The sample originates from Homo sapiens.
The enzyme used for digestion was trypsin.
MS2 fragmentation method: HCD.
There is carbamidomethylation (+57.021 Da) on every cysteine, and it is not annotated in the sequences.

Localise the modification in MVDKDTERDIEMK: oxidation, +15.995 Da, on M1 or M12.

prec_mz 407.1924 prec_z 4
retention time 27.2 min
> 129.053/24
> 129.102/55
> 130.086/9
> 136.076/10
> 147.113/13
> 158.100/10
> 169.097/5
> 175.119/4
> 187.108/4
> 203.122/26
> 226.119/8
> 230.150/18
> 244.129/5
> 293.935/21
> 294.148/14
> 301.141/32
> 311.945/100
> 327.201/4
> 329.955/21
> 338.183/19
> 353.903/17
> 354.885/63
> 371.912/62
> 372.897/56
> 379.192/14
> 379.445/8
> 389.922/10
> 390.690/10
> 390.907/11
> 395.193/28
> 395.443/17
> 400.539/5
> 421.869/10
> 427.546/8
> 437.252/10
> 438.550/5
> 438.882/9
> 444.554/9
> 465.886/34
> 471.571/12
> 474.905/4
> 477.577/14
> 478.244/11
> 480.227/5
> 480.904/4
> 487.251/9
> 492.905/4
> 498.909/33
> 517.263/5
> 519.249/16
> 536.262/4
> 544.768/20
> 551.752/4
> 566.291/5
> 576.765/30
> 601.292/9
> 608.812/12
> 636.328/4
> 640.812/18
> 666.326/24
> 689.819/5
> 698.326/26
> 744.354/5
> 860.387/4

There is a fit between y11^3 at 465.886, y12^3 at 498.909 and y9^2 at 576.765 and M12, and none between y11^3 at 465.886, y12^3 at 498.909 and y9^2 at 576.765 and M1. The position is M12, as in MVDKDTERDIEM(+15.99)K.

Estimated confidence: high, 99%
Peak assignments:
mz,ion
147.113,y1
294.148,y2
519.249,y8^2
576.765,y9^2
640.812,y10^2
427.546,y10^3
698.326,y11^2
465.886,y11^3
498.909,y12^3
129.102,y1-H2O
130.086,y1-NH3
230.150,y2-CH4SO
487.251,y8-CH4SO^2
544.768,y9-CH4SO^2
608.812,y10-CH4SO^2
666.326,y11-CH4SO^2
689.819,y11-NH3^2
203.122,a2